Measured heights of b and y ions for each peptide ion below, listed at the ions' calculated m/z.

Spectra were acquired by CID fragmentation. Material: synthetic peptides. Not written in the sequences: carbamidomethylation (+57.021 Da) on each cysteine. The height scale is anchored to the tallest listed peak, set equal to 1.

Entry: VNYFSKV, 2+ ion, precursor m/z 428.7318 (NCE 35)
757.388|0.13 "y6"
739.377|0.45 "b6"
643.345|0.47 "y5"
611.282|0.24 "b5"
524.250|0.05 "b4"
480.282|0.26 "y4"
379.198|0.92 "y6(2+)"
377.182|0.16 "b3"
370.192|1.00 "b6(2+)"
333.213|0.53 "y3"
322.176|0.05 "y5(2+)"
246.181|0.08 "y2"
214.119|0.24 "b2"

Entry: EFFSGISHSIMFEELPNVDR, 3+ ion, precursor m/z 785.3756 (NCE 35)
1754.809|0.02 "b15"
1641.725|0.02 "b14"
1383.640|0.04 "b12"
1249.588|0.02 "y10"
1236.572|0.06 "b11"
1118.548|0.05 "y9"
1113.038|0.04 "y19(2+)"
1105.531|0.04 "b10"
1090.504|0.02 "b19(2+)"
1039.504|0.09 "y18(2+)"
1032.990|0.07 "b18(2+)"
983.456|0.01 "b17(2+)"
971.479|0.08 "y8"
965.970|0.08 "y17(2+)"
926.435|0.02 "b16(2+)"
922.454|0.04 "y16(2+)"
905.415|0.01 "b8"
877.908|0.78 "b15(2+)"
842.437|0.15 "y7"
837.401|0.05 "y14(2+)"
821.366|0.42 "b14(2+)"
768.356|0.04 "b7"
756.845|0.27 "b13(2+)"
725.356|0.02 "y12(2+)"
713.394|0.16 "y6"
692.324|0.08 "b12(2+)"
681.324|0.02 "b6"
625.298|0.03 "y10(2+)"
618.790|0.04 "b11(2+)"
600.310|1.00 "y5"
568.240|0.01 "b5"
559.777|0.03 "y9(2+)"
553.269|0.02 "b10(2+)"
503.257|0.03 "y4"
486.243|0.02 "y8(2+)"
389.214|0.01 "y3"
357.201|0.02 "y6(2+)"
300.659|0.05 "y5(2+)"
277.118|0.02 "b2"

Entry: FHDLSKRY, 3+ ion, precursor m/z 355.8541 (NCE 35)
666.393|0.02 "y5"
553.309|0.05 "y4"
513.246|0.02 "b4"
466.277|0.05 "y3"
459.743|1.00 "y7(2+)"
442.741|0.01 "b7(2+)"
400.162|0.19 "b3"
391.214|0.28 "y6(2+)"
338.182|0.06 "y2"
333.700|0.52 "y5(2+)"
300.642|0.01 "b5(2+)"
285.135|0.13 "b2"
277.158|0.03 "y4(2+)"
257.126|0.02 "b4(2+)"
182.081|0.01 "y1"

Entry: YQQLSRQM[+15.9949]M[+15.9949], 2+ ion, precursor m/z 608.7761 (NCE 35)
1051.499|0.41 "b8"
925.423|0.11 "y7"
904.464|0.42 "b7"
797.364|0.60 "y6"
776.405|0.41 "b6"
684.280|1.00 "y5"
620.304|0.09 "b5"
597.248|0.38 "y4"
533.272|0.61 "b4"
527.244|0.02 "y8(2+)"
526.253|0.35 "b8(2+)"
463.215|0.21 "y7(2+)"
452.735|0.02 "b7(2+)"
441.147|0.09 "y3"
420.188|0.21 "b3"
399.186|0.02 "y6(2+)"
313.089|0.16 "y2"
299.128|0.04 "y4(2+)"
292.129|0.18 "b2"

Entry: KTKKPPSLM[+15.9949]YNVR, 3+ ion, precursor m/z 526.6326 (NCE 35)
1092.551|0.16 "y9"
995.498|0.02 "y8"
898.445|0.01 "y7"
811.413|0.02 "y6"
725.398|1.00 "y12(2+)"
702.389|0.05 "b12(2+)"
698.329|0.10 "y5"
674.874|0.30 "y11(2+)"
610.826|0.19 "y10(2+)"
551.294|0.09 "y4"
546.779|0.28 "y9(2+)"
498.253|0.03 "y8(2+)"
486.340|0.03 "b4"
440.784|0.03 "b8(2+)"
406.210|0.01 "y6(2+)"
388.230|0.02 "y3"
358.245|0.04 "b3"
349.668|0.01 "y5(2+)"
340.726|0.02 "b6(2+)"
230.150|0.06 "b2"
175.119|0.01 "y1"

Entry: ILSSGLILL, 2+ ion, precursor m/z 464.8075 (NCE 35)
797.513|1.00 "b8"
684.429|0.44 "b7"
571.345|0.09 "b6"
401.239|0.02 "b4"
358.270|0.07 "y3"
314.207|0.04 "b3"
245.186|0.30 "y2"
227.175|0.06 "b2"
132.102|0.04 "y1"

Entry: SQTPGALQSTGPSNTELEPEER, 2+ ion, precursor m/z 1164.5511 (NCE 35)
1798.845|0.41 "b18"
1786.845|0.12 "y16"
1673.761|0.21 "y15"
1669.803|0.12 "b17"
1556.719|0.06 "b16"
1545.703|0.47 "y14"
1458.671|0.26 "y13"
1427.676|0.03 "b15"
1357.623|0.59 "y12"
1326.628|0.03 "b14"
1300.602|0.35 "y11"
1116.517|0.06 "y9"
1028.501|0.06 "b11"
1002.474|0.12 "y8"
971.479|0.09 "b10"
901.426|0.12 "y7"
870.432|0.06 "b9"
783.400|0.06 "b8"
773.355|0.09 "y14(2+)"
772.384|0.18 "y6"
659.299|0.26 "y5"
655.341|0.09 "b7"
530.257|1.00 "y4"

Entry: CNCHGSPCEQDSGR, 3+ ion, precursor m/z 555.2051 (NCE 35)
1102.350|0.02 "b9"
973.307|0.04 "b8"
948.384|0.05 "y8"
851.331|0.05 "y7"
752.289|0.02 "y13(2+)"
716.224|0.52 "b6"
695.267|0.08 "y12(2+)"
691.301|0.28 "y6"
673.221|0.13 "b11(2+)"
629.192|0.03 "b5"
615.708|0.14 "b10(2+)"
572.170|0.03 "b4"
562.258|0.16 "y5"
546.722|0.06 "y10(2+)"
518.212|0.05 "y9(2+)"
487.157|0.16 "b8(2+)"
474.696|1.00 "y8(2+)"
435.112|0.06 "b3"
434.199|0.30 "y4"
426.169|0.01 "y7(2+)"
407.142|0.04 "b7(2+)"
358.616|0.06 "b6(2+)"
319.172|0.22 "y3"
281.633|0.01 "y5(2+)"
275.081|0.02 "b2"
232.140|0.02 "y2"
175.119|0.01 "y1"

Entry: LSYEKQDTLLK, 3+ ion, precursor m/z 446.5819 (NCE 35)
612.827|0.71 "y10(2+)"
589.356|0.02 "y5"
569.311|1.00 "y9(2+)"
487.779|0.05 "y8(2+)"
474.329|0.02 "y4"
432.709|0.02 "b7(2+)"
423.258|0.03 "y7(2+)"
201.123|0.08 "b2"